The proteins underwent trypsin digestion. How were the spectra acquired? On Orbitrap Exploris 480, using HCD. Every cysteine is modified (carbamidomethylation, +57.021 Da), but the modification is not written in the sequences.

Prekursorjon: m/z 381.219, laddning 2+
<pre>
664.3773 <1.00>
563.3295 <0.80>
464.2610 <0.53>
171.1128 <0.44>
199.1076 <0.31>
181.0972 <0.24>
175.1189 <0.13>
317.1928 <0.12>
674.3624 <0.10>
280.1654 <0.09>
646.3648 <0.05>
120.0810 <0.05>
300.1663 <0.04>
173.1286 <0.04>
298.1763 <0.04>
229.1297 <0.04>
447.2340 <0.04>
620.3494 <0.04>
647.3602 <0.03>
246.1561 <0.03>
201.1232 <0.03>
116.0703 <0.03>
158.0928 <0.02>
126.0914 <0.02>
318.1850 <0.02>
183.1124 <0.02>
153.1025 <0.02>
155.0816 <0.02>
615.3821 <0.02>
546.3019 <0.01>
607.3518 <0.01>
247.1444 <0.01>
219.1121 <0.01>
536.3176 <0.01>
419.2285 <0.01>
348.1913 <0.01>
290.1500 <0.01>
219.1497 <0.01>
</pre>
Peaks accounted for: 175.1189 (y1), 246.1561 (y2), 317.1928 (y3), 464.2610 (y4), 563.3295 (y5), 664.3773 (y6), 199.1076 (b2), 298.1763 (b3), 158.0928 (y1-NH3), 229.1297 (y2-NH3), 300.1663 (y3-NH3), 447.2340 (y4-NH3), 546.3019 (y5-NH3), 646.3648 (y6-H2O), 181.0972 (b2-H2O), 280.1654 (b3-H2O), 171.1128 (a2), 173.1286 (internal-TV-CO), 183.1124 (internal-TV-H2O), 201.1232 (internal-TV), 219.1121 (internal-FA), 219.1497 (internal-VF-CO), 247.1444 (internal-VF), 290.1500 (internal-FAA), 348.1913 (internal-TVF), 419.2285 (internal-TVFA), 120.0810 (Imm-F)
Peptide call: PTVFAAR
How sure: 0.99
Modified residues: none
Molecular formula: C35H56N10O9
Intensity explained: 93%
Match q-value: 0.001